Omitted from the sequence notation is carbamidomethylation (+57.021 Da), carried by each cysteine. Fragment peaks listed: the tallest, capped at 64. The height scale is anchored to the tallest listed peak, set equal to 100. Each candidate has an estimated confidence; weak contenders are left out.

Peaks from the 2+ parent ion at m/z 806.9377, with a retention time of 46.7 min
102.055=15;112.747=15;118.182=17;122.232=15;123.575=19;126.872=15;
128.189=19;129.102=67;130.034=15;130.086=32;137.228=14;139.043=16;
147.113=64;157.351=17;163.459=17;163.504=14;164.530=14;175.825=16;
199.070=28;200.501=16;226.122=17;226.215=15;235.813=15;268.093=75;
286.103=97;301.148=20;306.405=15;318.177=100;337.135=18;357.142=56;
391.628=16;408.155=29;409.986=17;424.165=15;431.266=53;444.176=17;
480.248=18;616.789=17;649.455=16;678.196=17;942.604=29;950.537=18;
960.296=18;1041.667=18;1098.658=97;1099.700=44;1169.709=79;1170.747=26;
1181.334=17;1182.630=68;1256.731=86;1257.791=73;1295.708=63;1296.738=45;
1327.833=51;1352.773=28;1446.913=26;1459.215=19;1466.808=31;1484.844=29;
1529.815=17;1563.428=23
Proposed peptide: (ac)-ENASAGVERLLLGNK, 99%
Mods: acetylation on the N-terminus
Theoretical neutral mass: 1611.8580 Da
Mass error: +1.7 ppm
From protein: Ras-related protein Rab-13 (RAB13, P51153)
Protein positions: 108-122
Species: Homo sapiens
Precursor neutral mass: 1611.861 Da
Stretches of unproven order: E1-N2, V7-L11, G13-N14
Fragment assignments:
102.055=15 <immonium E>;112.747=15 <?>;118.182=17 <?>;122.232=15 <?>;123.575=19 <?>;126.872=15 <?>;
128.189=19 <?>;129.102=67 <y1-H2O>;130.034=15 <?>;130.086=32 <y1-NH3>;137.228=14 <?>;139.043=16 <?>;
147.113=64 <y1>;157.351=17 <?>;163.459=17 <?>;163.504=14 <?>;164.530=14 <?>;175.825=16 <?>;
199.070=28 <?>;200.501=16 <?>;226.122=17 <?>;226.215=15 <?>;235.813=15 <?>;268.093=75 <b2-H2O>;
286.103=97 <b2>;301.148=20 <y3-NH3>;306.405=15 <?>;318.177=100 <y3>;337.135=18 <?>;357.142=56 <b3>;
391.628=16 <?>;408.155=29 <?>;409.986=17 <?>;424.165=15 <?>;431.266=53 <y4>;444.176=17 <b4>;
480.248=18 <?>;616.789=17 <?>;649.455=16 <?>;678.196=17 <?>;942.604=29 <?>;950.537=18 <?>;
960.296=18 <?>;1041.667=18 <y9>;1098.658=97 <y10>;1099.700=44 <?>;1169.709=79 <y11>;1170.747=26 <?>;
1181.334=17 <?>;1182.630=68 <b11>;1256.731=86 <y12>;1257.791=73 <?>;1295.708=63 <b12>;1296.738=45 <?>;
1327.833=51 <?>;1352.773=28 <?>;1446.913=26 <?>;1459.215=19 <?>;1466.808=31 <?>;1484.844=29 <?>;
1529.815=17 <?>;1563.428=23 <?>

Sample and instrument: The sample material stems from Homo sapiens. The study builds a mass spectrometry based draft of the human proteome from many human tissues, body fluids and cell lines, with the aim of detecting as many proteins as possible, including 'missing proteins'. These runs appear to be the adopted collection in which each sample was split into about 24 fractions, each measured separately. Proteolysis was carried out with trypsin. MS/MS fragmentation: HCD.